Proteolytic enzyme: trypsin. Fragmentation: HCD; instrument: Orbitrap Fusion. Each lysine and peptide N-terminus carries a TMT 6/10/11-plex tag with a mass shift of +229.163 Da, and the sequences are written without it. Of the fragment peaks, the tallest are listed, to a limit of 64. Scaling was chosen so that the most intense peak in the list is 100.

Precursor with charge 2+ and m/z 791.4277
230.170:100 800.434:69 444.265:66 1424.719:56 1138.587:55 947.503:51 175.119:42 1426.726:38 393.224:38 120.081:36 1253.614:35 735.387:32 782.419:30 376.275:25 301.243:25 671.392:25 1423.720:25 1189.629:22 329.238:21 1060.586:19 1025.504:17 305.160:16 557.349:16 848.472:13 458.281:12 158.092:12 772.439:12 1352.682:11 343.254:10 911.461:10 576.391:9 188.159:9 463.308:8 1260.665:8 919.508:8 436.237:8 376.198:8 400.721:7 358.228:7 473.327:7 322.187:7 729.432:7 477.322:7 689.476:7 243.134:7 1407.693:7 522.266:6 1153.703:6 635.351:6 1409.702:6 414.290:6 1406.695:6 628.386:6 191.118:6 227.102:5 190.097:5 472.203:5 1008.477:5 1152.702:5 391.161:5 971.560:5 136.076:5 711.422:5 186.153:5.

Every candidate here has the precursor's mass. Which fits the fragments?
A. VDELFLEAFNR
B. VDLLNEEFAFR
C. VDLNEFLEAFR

C - VDLNEFLEAFR. Per candidate, the matched b and y ions number 6 for A, 11 for B and 19 for C.

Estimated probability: 99%
Peak annotations:
230.17: tag ion
800.43: b5
444.27: b2
1138.59: y9
947.50: b6
175.12: y1
393.22: y3
120.08: imm. F
1253.61: y10
782.42: y6
301.24: a1
671.39: b4
1189.63: b8
329.24: b1
1060.59: b7
1025.50: y8
305.16: y2-NH3
557.35: b3
158.09: y1-NH3
772.44: a5
911.46: y7
1260.67: b9
919.51: a6
376.20: y3-NH3
322.19: y2
243.13: int LE
522.27: y4
635.35: y5
472.20: int DLNE
1008.48: y8-NH3
391.16: int NEF